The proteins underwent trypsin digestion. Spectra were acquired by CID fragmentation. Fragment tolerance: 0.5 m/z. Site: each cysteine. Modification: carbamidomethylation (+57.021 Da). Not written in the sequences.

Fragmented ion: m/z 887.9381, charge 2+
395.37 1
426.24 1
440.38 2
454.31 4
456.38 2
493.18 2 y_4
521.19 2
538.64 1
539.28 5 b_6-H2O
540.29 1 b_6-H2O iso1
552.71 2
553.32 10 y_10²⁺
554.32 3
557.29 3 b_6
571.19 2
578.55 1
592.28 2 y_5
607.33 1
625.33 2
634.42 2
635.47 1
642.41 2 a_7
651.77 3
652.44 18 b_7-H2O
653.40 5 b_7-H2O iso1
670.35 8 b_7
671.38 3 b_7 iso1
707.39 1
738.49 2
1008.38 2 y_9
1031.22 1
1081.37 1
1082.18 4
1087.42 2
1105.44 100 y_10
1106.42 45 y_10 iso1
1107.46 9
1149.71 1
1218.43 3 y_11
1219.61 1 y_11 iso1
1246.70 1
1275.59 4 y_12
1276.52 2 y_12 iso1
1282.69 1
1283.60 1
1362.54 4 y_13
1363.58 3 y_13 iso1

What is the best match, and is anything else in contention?
VVTISGIPGDEDVGTCR
How sure: firm